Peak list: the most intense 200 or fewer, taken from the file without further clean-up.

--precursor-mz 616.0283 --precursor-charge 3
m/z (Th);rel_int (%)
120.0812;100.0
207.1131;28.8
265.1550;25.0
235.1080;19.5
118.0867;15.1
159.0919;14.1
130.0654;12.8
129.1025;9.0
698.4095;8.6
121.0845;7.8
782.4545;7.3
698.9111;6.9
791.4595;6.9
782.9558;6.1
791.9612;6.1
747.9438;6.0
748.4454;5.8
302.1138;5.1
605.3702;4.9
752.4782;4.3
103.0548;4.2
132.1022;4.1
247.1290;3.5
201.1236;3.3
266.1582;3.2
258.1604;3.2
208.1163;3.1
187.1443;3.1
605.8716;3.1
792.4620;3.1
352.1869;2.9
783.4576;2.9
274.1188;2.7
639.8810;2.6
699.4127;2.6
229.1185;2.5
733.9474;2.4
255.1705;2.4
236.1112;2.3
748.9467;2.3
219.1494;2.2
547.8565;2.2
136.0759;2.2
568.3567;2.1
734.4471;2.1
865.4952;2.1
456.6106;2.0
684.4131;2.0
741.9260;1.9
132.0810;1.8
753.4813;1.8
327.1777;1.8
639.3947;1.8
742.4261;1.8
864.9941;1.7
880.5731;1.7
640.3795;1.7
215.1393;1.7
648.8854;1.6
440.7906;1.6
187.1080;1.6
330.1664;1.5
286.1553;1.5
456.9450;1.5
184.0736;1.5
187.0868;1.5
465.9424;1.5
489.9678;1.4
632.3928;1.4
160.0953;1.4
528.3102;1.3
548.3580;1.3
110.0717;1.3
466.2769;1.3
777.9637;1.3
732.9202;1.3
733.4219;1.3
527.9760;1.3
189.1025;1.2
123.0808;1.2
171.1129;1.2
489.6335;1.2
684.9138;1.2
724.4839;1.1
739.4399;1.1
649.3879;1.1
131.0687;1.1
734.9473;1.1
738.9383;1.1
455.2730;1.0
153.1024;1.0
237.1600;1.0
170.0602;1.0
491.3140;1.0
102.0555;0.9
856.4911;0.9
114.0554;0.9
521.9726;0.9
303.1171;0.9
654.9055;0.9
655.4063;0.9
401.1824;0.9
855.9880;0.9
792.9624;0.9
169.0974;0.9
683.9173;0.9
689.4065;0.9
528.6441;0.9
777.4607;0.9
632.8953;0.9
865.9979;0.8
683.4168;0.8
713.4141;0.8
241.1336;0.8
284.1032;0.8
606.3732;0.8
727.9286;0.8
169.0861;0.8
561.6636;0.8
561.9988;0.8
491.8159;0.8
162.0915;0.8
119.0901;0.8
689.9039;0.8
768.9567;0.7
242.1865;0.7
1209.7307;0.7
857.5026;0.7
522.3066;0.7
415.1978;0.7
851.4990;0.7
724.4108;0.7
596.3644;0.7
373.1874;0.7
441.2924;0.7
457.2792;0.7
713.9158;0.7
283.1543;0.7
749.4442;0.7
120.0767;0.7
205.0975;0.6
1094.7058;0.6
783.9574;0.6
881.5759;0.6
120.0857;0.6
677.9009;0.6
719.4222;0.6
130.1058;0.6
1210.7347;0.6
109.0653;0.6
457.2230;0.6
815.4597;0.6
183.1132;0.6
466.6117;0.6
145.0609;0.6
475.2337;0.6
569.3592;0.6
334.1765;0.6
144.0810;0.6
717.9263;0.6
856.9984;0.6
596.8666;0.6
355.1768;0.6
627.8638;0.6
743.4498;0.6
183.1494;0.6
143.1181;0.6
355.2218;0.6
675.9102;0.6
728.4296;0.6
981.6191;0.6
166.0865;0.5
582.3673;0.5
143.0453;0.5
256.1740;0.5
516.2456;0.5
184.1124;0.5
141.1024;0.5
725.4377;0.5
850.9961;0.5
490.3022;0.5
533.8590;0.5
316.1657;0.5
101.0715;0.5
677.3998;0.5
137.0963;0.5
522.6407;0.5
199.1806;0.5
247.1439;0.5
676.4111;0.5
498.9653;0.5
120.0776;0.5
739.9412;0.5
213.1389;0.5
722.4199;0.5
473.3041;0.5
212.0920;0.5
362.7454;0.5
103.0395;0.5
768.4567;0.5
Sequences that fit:
1. [+42.0106]-AGRKLALKTIDWVSFV	confident
Mods: acetylation on the N-terminus; Mass error: +6.4 ppm; Share of listed intensity explained: 73%; Cleavages seen: 14 of 15; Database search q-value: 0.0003; Protein match: ATP synthase peripheral stalk subunit d, mitochondrial (Atp5pd, Q9DCX2); Residues: 2-17
Peak annotations:
  114.0554 b1
  118.0867 y1
  119.0901 y1 iso1
  120.0812 imm F
  121.0845 imm F iso1
  159.0919 imm W
  160.0953 imm W iso1
  169.0974 internal-VS-H2O
  187.1080 internal-VS
  187.1443 internal-TI-CO
  201.1236 internal-ID-CO
  207.1131 internal-SF-CO
  208.1163 internal-SF-CO iso1
  215.1393 internal-TI
  229.1185 internal-ID
  235.1080 internal-SF
  236.1112 internal-SF iso1
  242.1865 internal-KL
  247.1439 y2-H2O
  258.1604 internal-WV-CO
  265.1550 y2
  266.1582 y2 iso1
  274.1188 internal-DW-CO
  286.1553 internal-WV
  302.1138 internal-DW
  303.1171 internal-DW iso1
  327.1777 b3
  330.1664 internal-TID
  334.1765 y3-H2O
  352.1869 y3
  355.1768 internal-WVS-H2O
  373.1874 internal-WVS
  401.1824 internal-DWV
  415.1978 internal-IDW
  440.7906 b8²⁺
  441.2924 b8²⁺ iso1
  455.2730 b4
  491.3140 b9²⁺
  491.8159 b9²⁺ iso1
  516.2456 internal-TIDW
  547.8565 b10²⁺
  548.3580 b10²⁺ iso1
  568.3567 b5
  569.3592 b5 iso1
  596.3644 b11-H2O²⁺
  596.8666 b11-H2O²⁺ iso1
  605.3702 b11²⁺
  605.8716 b11²⁺ iso1
  606.3732 b11²⁺ iso2
  639.3947 b6
  689.4065 b12-H2O²⁺
  689.9039 b12-H2O²⁺ iso1
  698.4095 b12²⁺
  698.9111 b12²⁺ iso1
  699.4127 b12²⁺ iso2
  724.4839 a7
  738.9383 b13-H2O²⁺
  739.4399 b13-H2O²⁺ iso1
  739.9412 b13-H2O²⁺ iso2
  747.9438 b13²⁺
  748.4454 b13²⁺ iso1
  748.9467 b13²⁺ iso2
  749.4442 b13²⁺ iso3
  752.4782 b7
  753.4813 b7 iso1
  782.4545 b14-H2O²⁺
  782.9558 b14-H2O²⁺ iso1
  783.4576 b14-H2O²⁺ iso2
  783.9574 b14-H2O²⁺ iso3
  791.4595 b14²⁺
  791.9612 b14²⁺ iso1
  792.4620 b14²⁺ iso2
  792.9624 b14²⁺ iso3
  855.9880 b15-H2O²⁺
  856.4911 b15-H2O²⁺ iso1
  856.9984 b15-H2O²⁺ iso2
  857.5026 b15-H2O²⁺ iso3
  864.9941 b15²⁺
  865.4952 b15²⁺ iso1
  865.9979 b15²⁺ iso2
  880.5731 b8
  881.5759 b8 iso1
  981.6191 b9
  1094.7058 b10
  1209.7307 b11
  1210.7347 b11 iso1

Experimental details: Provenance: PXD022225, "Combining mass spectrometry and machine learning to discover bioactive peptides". Species sampled: Mus musculus. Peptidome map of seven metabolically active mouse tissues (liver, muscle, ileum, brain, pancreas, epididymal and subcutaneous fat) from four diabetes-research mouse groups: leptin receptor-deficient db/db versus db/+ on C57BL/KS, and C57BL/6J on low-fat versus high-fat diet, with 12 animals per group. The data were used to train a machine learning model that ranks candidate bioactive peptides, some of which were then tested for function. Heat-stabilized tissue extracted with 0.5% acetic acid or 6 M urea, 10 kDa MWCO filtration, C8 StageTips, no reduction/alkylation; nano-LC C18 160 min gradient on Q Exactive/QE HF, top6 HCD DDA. Conditions of this sample: material: brain; strain: C57BL/KS; genotype: Lepr db/+; health: lean control; time: age 15 weeks. Digestion enzyme: none used. The spectra were recorded with HCD fragmentation.